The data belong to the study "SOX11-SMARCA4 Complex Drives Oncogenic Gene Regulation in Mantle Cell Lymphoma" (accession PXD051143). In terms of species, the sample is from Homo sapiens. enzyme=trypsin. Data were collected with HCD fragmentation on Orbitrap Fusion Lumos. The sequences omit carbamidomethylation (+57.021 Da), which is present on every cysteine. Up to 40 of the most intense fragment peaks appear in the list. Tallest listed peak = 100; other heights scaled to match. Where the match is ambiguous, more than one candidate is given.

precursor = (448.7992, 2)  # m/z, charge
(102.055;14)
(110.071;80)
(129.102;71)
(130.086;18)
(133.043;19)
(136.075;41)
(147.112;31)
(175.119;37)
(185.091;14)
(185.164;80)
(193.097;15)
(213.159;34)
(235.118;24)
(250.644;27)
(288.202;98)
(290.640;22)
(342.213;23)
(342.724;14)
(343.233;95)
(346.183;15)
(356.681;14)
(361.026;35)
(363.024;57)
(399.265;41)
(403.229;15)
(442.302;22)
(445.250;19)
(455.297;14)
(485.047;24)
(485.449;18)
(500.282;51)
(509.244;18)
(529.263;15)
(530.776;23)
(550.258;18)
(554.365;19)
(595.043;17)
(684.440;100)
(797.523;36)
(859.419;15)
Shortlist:
  VLNKVPVK [0.98]
Modified residues: none
Calculated mass: 895.5855 Da
Error: -1.8 ppm
Share of listed intensity explained: 44%
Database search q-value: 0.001
Neutral mass: 895.584 Da
Order not shown by the fragments: N3-K4, P6-V7
Peak annotations:
* 129.102 = y1-H2O
* 130.086 = y1-NH3
* 147.112 = y1
* 185.164 = a2
* 213.159 = b2
* 342.213 = int. NKV
* 342.724 = y6++
* 343.233 = y3
* 399.265 = y7++
* 442.302 = y4
* 455.297 = b4
* 554.365 = b5
* 684.440 = y6
* 797.523 = y7